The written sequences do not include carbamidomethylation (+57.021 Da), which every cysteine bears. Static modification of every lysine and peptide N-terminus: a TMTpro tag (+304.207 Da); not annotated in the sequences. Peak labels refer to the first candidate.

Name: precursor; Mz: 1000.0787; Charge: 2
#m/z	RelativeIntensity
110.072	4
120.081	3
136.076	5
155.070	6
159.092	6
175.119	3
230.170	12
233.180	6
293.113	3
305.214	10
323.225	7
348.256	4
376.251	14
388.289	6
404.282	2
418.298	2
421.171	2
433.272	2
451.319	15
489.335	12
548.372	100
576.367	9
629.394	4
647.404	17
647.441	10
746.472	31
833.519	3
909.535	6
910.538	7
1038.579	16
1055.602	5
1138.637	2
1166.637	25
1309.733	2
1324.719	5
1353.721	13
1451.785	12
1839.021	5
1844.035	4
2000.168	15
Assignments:
y2+: 548.372
b5+: 746.472
b8+: 1166.637
b4+: 647.404
b7+: 1038.579
y1+: 451.319
b1+: 376.251
b10+: 1451.785
b2+: 489.335
cleaved tag: 305.214
y3+: 647.441
b3+: 576.367
b6+ isotope: 910.538
imm W: 159.092
b6+: 909.535
imm Y: 136.076
b4-H2O+: 629.394
a1+: 348.256
y4+: 833.519
int YE: 293.113
int YEQ: 421.171
a8+: 1138.637
Candidate: ALSAVYEQWVPK
Est. probability: 0.99
Also possible: none close
Bond coverage: 11 of 11 | Protein: UDP-glucose 6-dehydrogenase (UGDH, A0A9F2PMU1) | Protein's organism: Python bivittatus | Measured neutral mass: 1998.143 Da | Stretches of unproven order: none

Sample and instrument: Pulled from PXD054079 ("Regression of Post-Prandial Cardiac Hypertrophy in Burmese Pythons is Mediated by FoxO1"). The analysed material came from Python bivittatus. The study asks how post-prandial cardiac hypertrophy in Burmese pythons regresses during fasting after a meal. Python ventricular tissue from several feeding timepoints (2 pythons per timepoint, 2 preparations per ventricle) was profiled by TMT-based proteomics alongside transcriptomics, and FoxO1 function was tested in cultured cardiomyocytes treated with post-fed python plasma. Sample conditions: material: heart ventricle tissue; mixed: pooled feeding timepoints (TMT multiplex). Digested with trypsin. Spectrometer: Q Exactive HF-X. Charge deconvolution was applied to those fragments whose charge was readable.